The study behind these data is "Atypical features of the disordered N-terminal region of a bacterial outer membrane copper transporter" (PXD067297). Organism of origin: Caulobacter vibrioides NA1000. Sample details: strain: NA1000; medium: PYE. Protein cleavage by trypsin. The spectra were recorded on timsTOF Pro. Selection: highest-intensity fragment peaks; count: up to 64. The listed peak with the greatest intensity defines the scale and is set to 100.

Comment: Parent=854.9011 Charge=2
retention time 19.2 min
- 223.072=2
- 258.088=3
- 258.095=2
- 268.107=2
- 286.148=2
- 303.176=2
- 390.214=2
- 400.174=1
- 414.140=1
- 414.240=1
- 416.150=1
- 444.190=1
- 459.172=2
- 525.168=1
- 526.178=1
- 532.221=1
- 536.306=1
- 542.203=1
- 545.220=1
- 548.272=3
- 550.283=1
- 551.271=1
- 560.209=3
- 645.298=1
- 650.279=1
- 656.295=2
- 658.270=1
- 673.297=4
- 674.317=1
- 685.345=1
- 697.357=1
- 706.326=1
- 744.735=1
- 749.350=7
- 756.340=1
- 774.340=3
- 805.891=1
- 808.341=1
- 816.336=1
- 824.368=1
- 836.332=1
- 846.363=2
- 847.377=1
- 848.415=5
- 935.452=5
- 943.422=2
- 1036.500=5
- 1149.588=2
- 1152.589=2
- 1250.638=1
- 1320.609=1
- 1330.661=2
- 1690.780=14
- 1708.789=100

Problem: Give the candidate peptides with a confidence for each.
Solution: C[Carbamidomethyl]PNSTITSVSNSASQR
Estimated probability: 99%

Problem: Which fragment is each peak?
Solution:
| m/z | ion |
|---|---|
| 258.088 | b2 |
| 286.148 | y2-NH3 |
| 303.176 | y2 |
| 390.214 | y3 |
| 459.172 | b4 |
| 532.221 | a5 |
| 542.203 | b5-H2O |
| 548.272 | y5 |
| 560.209 | b5 |
| 645.298 | y6-NH3 |
| 673.297 | b6 |
| 749.350 | y7 |
| 756.340 | b7-H2O |
| 774.340 | b7 |
| 848.415 | y8 |
| 935.452 | y9 |
| 943.422 | b9-NH3 |
| 1036.500 | y10 |
| 1149.588 | y11 |
| 1250.638 | y12 |
| 1708.789 | precursor |

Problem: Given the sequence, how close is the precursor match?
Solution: Error +1.8 ppm vs. calculated m/z 854.8996.